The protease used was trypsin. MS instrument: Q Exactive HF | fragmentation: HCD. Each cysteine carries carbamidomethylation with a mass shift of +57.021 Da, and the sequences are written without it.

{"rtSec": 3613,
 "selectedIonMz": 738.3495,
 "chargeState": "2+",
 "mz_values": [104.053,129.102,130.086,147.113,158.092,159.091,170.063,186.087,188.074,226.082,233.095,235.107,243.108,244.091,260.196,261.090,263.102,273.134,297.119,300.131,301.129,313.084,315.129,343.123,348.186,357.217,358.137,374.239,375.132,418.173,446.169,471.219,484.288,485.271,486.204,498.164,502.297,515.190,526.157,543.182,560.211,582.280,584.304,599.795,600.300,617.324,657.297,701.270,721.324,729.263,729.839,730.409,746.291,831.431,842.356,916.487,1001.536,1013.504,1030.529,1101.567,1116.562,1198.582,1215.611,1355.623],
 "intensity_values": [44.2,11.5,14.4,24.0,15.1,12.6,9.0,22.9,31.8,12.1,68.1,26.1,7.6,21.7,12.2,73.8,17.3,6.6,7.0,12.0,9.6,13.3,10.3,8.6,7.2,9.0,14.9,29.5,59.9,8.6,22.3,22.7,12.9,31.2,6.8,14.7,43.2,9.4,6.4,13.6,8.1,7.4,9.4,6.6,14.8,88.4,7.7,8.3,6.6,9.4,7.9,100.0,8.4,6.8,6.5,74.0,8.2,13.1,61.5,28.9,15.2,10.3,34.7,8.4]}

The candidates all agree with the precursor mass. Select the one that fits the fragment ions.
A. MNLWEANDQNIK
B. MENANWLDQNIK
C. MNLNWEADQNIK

B fits best.

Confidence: very strong, 99%
Peak assignments:
imm(M)	104.05
y1-H2O	129.10
y1-NH3	130.09
y1	147.11
int(NA-CO)	158.09
imm(W)	159.09
int(NA)	186.09
int(EN-H2O)	226.08
a2	233.10
int(QN)	243.11
int(EN)	244.09
y2	260.20
b2	261.09
int(NW-CO)	273.13
int(ENA-H2O)	297.12
int(NAN)	300.13
int(NW)	301.13
int(ENA)	315.13
y3-NH3	357.22
int(DQN)	358.14
y3	374.24
b3	375.13
a4	418.17
b4	446.17
int(LDQN)	471.22
y4-H2O	484.29
y4-NH3	485.27
y4	502.30
b5-NH3	543.18
b5	560.21
y10-NH3 2+	599.80
y5-NH3	600.30
y5	617.32
b6-NH3	729.26
p-NH3 2+	729.84
y6	730.41
b6	746.29
b7-NH3	842.36
y7	916.49
y8-NH3	1013.50
y8	1030.53
y9	1101.57
y10-NH3	1198.58
y10	1215.61